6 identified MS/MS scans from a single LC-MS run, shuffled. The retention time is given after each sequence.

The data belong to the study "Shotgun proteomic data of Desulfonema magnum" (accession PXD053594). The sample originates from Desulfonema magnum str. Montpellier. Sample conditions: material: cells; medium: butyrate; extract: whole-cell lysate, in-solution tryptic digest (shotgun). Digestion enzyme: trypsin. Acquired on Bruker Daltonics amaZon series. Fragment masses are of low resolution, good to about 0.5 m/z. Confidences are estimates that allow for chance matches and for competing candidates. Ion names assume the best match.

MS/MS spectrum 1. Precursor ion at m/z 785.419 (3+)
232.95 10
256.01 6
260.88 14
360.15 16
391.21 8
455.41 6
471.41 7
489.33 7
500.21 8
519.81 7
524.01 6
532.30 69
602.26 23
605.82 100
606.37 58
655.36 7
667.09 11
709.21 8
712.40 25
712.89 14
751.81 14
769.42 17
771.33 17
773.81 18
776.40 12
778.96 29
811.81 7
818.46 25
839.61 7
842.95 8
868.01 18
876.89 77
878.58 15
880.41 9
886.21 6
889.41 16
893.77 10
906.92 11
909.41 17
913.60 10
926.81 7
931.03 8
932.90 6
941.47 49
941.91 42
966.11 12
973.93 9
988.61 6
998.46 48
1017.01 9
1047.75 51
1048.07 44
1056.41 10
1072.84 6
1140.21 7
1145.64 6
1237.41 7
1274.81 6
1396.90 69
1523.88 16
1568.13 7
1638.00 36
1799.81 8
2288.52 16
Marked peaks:
mz,ion
232.95,a2
260.88,b2
360.15,b3
532.30,y11²⁺
602.26,b5
605.82,y12²⁺
655.36,y13²⁺
712.40,y14²⁺
868.01,y17-H2O²⁺
876.89,y17²⁺
909.41,y9
913.60,b8-H2O
941.47,y18²⁺
998.46,y19²⁺
1047.75,y20²⁺
1638.00,y16
Candidates, best first:
#1 LFVLEDDVNVFPGHGPATTIGR (0.99)
tR = 136.8 min

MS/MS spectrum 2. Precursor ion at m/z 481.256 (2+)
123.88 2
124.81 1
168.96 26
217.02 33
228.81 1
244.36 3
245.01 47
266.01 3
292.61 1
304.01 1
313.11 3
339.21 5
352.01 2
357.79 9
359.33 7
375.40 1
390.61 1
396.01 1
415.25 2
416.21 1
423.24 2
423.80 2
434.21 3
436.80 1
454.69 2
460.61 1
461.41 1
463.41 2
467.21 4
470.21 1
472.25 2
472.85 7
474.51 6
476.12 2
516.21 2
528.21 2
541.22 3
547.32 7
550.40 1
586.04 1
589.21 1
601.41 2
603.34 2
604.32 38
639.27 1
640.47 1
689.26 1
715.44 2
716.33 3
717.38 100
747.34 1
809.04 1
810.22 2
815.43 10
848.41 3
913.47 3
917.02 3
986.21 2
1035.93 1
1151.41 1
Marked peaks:
mz,ion
217.02,a2
245.01,b2
359.33,y7²⁺
415.25,b4
547.32,y5
604.32,y6
716.33,b7
717.38,y7
815.43,b8
848.41,y8
Candidates, best first:
#1 LMIGGDEVK (0.99)
tR = 62.7 min

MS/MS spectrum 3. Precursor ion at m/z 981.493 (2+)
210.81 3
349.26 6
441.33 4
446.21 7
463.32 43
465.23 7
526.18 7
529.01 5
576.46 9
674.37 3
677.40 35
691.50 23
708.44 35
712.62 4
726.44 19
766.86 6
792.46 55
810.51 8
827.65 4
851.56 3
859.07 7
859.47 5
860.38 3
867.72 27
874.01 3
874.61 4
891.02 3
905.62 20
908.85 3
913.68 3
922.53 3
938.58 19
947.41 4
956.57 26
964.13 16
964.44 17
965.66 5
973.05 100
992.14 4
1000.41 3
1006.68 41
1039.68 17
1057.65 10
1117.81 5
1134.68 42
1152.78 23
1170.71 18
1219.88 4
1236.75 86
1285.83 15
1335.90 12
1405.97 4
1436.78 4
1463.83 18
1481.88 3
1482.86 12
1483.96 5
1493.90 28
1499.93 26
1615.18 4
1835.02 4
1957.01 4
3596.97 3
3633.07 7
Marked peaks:
mz,ion
349.26,y3
441.33,a4
446.21,y4-NH3
463.32,y4
576.46,y5
677.40,y6
708.44,b7-H2O
726.44,b7
792.46,y7
810.51,b8-NH3
827.65,b8
859.07,y16-H2O²⁺
905.62,y8
938.58,b9-H2O
956.57,b9
1006.68,y9
1039.68,b10-H2O
1057.65,b10
1117.81,y10-H2O
1152.78,b11-H2O
1170.71,b11
1236.75,y11
1285.83,b12
1335.90,y12
1436.78,y13
1481.88,b14-H2O
1482.86,b14-NH3
1483.96,b14-NH3 M+1
1493.90,y14
1499.93,b14
Candidates, best first:
#1 LNQIGTVTETLDTINMAK (0.99)
tR = 131.1 min

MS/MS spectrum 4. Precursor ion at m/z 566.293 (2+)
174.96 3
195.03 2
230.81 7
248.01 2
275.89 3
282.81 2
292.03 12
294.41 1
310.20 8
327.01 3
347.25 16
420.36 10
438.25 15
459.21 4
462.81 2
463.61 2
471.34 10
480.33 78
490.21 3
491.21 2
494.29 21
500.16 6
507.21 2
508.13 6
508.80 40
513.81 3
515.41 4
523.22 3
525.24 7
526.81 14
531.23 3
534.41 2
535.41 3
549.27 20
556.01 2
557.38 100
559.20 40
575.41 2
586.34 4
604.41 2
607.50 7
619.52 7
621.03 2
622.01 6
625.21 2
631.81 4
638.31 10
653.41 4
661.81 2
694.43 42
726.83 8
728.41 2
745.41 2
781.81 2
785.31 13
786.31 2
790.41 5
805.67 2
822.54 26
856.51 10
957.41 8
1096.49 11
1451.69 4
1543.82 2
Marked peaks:
mz,ion
292.03,b3-H2O
310.20,b3
347.25,y3
438.25,b4
471.34,y8-H2O²⁺
480.33,y8²⁺
494.29,y4
507.21,b5-H2O
508.13,b5-NH3
508.80,y9²⁺
525.24,b5
557.38,precursor-H2O²⁺
607.50,y5
638.31,b6
694.43,y6
785.31,b7
786.31,b7 M+1
822.54,y7
856.51,b8
957.41,b9
Candidates, best first:
#1 DGHQSLFATR (0.99)
tR = 42.8 min

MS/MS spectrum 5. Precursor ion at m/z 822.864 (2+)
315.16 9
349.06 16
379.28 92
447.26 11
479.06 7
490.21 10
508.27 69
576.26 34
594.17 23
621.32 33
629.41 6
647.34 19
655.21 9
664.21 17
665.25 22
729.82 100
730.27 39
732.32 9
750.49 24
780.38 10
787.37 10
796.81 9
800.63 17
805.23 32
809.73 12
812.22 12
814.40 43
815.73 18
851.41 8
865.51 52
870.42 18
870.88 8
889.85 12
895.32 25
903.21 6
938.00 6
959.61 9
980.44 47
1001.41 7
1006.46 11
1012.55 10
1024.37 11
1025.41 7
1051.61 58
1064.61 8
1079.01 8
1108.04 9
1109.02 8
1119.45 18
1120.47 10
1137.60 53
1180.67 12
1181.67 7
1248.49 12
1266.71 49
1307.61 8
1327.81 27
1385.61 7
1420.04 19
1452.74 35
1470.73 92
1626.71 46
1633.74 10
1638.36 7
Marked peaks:
mz,ion
379.28,y3
447.26,b4-H2O
508.27,y4
576.26,b5-H2O
594.17,b5
621.32,y5
647.34,b6-H2O
665.25,b6
729.82,y12²⁺
732.32,y6-H2O
750.49,y6
780.38,b7
865.51,y7
895.32,b8
980.44,y8
1006.46,b9-H2O
1024.37,b9
1025.41,b9 M+1
1051.61,y9
1119.45,b10-H2O
1120.47,b10-H2O M+1
1137.60,b10
1180.67,y10
1181.67,y10 M+1
1248.49,b11-H2O
1266.71,b11
1327.81,y11
1452.74,b13-H2O
1470.73,b13
Candidates, best first:
#1 SVMFEADDEIEGFR (0.99)
tR = 120.4 min

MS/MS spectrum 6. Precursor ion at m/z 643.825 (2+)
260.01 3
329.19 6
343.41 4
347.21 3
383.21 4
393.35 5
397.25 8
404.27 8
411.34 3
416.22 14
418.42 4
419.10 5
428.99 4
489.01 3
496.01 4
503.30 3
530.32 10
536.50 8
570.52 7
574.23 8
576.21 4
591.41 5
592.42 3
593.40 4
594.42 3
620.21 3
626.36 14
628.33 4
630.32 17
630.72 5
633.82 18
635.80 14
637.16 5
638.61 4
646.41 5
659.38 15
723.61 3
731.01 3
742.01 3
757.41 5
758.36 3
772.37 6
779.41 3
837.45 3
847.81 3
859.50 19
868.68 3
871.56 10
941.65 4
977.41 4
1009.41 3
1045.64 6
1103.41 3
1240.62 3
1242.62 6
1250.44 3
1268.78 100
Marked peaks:
mz,ion
411.34,b4-NH3
416.22,y4
530.32,y5
628.33,b6
635.80,precursor-NH3²⁺
659.38,y6
757.41,b7
772.37,y7
859.50,y8
871.56,b8
1045.64,y10
Candidates, best first:
#1 QISVSIENSPGR (0.99)
tR = 64.3 min